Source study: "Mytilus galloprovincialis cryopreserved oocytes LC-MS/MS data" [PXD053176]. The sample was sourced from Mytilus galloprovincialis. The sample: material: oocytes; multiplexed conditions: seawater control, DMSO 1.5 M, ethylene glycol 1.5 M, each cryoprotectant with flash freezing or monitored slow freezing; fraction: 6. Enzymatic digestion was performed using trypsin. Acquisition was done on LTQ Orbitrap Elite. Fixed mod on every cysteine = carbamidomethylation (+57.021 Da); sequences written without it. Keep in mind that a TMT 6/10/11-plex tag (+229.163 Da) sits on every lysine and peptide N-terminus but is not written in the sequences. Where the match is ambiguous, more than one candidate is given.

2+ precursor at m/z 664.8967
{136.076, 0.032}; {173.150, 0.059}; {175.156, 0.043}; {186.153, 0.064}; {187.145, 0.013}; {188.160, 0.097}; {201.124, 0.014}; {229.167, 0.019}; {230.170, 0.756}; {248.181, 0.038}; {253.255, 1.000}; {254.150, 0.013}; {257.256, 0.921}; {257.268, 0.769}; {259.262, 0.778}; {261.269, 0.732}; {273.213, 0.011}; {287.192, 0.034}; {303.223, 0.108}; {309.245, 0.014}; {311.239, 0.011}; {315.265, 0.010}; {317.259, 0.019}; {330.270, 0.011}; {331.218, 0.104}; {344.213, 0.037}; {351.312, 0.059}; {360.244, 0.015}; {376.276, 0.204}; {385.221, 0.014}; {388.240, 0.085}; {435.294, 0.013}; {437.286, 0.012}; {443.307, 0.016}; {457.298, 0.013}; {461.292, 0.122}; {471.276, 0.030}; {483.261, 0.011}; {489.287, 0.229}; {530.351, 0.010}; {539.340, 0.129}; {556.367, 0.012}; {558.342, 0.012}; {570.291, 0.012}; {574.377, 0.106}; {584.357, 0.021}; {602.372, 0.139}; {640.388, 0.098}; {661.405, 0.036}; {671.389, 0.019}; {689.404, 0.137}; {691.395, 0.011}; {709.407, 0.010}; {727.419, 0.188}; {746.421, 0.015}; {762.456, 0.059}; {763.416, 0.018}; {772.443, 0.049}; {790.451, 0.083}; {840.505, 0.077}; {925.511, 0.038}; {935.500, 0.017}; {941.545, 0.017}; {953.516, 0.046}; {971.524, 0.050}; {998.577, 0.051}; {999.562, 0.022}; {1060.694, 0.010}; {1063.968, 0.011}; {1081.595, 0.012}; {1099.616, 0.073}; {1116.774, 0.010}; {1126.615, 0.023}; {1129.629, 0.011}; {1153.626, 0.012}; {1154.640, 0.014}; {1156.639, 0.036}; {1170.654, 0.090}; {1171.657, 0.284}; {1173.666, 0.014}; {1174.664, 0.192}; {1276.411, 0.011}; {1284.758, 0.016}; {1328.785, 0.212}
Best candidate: TGTLSTYK
Chance of being right: 99%
Calculated monoisotopic mass: 1327.7753 Da; Mass error: +2.7 ppm; Explained intensity: 35%; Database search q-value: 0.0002; Source protein: Elongation factor 2 (MGAL_10B026869, A0A8B6EYD8); Organism: Mytilus galloprovincialis
Explained peaks:
376.276 → y1
539.340 → y2
640.388 → y3
727.419 → y4
840.505 → y5
941.545 → y6
471.276 → y6++
998.577 → y7
331.218 → b1
388.240 → b2
489.287 → b3
602.372 → b4
689.404 → b5
790.451 → b6
953.516 → b7
709.407 → y4-H2O
584.357 → b4-H2O
671.389 → b5-H2O
772.443 → b6-H2O
935.500 → b7-H2O
303.223 → a1
360.244 → a2
461.292 → a3
574.377 → a4
661.405 → a5
762.456 → a6
1328.785 → precursor
136.076 → immonium Y
230.170 → whole tag